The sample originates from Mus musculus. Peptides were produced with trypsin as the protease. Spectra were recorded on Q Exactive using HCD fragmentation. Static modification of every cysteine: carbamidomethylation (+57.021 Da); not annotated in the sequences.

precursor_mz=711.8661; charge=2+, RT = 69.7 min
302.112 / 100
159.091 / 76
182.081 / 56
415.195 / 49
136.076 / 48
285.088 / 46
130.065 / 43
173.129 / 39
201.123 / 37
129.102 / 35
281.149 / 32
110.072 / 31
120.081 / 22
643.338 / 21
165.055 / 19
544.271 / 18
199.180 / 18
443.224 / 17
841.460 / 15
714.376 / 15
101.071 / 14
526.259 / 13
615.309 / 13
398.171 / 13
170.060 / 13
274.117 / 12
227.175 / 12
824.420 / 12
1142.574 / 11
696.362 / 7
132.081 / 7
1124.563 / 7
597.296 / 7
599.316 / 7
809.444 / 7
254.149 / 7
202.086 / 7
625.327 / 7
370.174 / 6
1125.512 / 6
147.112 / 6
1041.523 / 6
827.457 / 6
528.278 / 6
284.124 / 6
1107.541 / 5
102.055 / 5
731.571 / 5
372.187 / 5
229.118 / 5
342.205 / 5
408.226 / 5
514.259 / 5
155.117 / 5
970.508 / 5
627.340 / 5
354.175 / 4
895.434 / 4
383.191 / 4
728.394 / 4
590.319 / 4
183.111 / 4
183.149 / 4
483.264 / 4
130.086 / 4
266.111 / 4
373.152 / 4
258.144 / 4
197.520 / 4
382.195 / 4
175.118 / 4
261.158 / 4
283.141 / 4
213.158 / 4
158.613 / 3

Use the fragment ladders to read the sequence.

Precursor (2+) at m/z 711.8661: neutral mass 1421.718 Da.

y series from the C-terminal end, starting value H2O + H+ (19.018):
y1 182.081: +163.063 = Y
y2 281.149: +99.068 = V
y3 382.195: +101.046 = T
y 824.420: +442.225 = a gap that this step does not resolve
Last y ion to whole peptide (MH+): 598.30 = a gap that this step does not resolve

b series | from N-terminus | start H+ (1.007):
b2 302.112: +301.105 = a gap that could be D + W
b3 415.195: +113.083 = L/I
b4 528.278: +113.083 = L/I
b5 599.316: +71.038 = A
b 841.460: +242.144 = a gap that could be E + L/I, or K + N
b 970.508: +129.048 = E
b 1142.574: +172.066 = a gap that could be A + T, or D + G
Interval from the last b ion to the full peptide (MH+ less H2O): 262.14 = a gap that could be V + Y

Across the two ladders, b 970.508 to the complement of y 382.195: 71.03 = A

From these steps alone: (301.105 Da)LLA(242.144 Da)EATVY. Any L could be I.

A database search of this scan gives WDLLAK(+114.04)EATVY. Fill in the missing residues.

301.105 Da is WD, whose residues add up to 301.106.
242.144 Da is K(+114.04), whose residues add up to 242.138.
The peptide's calculated mass is 1421.719 Da.

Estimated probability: 99%
Ion assignments: 302.112 = b2, 159.091 = Imm-W, 182.081 = y1, 415.195 = b3, 136.076 = Imm-Y, 173.129 = int(TV-CO), 201.123 = int(TV), 281.149 = y2, 544.271 = int(K(+114.04)EAT), 199.180 = int(LL-CO), 443.224 = int(AK(+114.04)E), 841.460 = b6, 274.117 = a2, 227.175 = int(LL), 824.420 = y6, 1142.574 = b9, 1124.563 = b9-H2O, 599.316 = b5, 1041.523 = b8, 528.278 = b4, 102.055 = Imm-E, 372.187 = int(K(+114.04)E), 229.118 = int(DL), 514.259 = int(AK(+114.04)EA), 970.508 = b7, 354.175 = int(K(+114.04)E-H2O), 183.111 = int(TV-H2O), 382.195 = y3